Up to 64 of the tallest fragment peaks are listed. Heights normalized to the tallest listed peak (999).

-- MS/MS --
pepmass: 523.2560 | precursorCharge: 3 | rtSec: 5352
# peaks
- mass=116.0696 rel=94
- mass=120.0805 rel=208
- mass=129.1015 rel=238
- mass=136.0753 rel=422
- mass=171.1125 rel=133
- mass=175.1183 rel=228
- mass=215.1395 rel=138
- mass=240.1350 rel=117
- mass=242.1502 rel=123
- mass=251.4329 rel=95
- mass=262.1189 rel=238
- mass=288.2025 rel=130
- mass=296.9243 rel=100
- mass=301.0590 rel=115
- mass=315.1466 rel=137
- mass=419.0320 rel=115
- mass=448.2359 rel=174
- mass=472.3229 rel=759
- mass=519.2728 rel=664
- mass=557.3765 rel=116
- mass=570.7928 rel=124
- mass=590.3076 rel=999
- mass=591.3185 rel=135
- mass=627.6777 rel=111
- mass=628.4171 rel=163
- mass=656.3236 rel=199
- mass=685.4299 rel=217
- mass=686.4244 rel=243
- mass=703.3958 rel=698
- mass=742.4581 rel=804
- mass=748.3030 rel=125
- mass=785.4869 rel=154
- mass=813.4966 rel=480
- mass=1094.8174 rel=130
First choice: NGSDYSAAVLAAC[+57.0215]LR (0.90)
Chemical formula: C65H106N20O23S
Monoisotopic mass: 1566.7460 Da
Precursor mass error: +0.1 ppm
Protein match: Bifunctional aspartokinase/homoserine dehydrogenase 1 (thrA, P00561)
Residues: 205-219
Species: Escherichia coli
Precursor neutral mass: 1566.746 Da
Residues the ladder does not order: N1-V9
Assignments: y_1 at 175.1183, y_2 at 288.2025, y_3 at 448.2359, y_4 at 519.2728, y_5 at 590.3076, y_6 at 703.3958, b_8-H2O at 748.3030, AAV internal at 242.1502, Imm-Y at 136.0753

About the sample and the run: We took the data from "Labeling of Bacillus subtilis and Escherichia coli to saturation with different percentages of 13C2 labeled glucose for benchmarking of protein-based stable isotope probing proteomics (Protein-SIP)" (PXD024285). The study covers Escherichia coli and Bacillus subtilis subsp. subtilis 6051-HGW. Sample details: strain: K12; material: cells; medium: M9 minimal medium with glucose; treatment: glucose-2-13C labeling; dose: 0% 13C2 glucose (natural abundance). Cleaved with trypsin. Precursors were fragmented using HCD; instrument: Q Exactive Plus.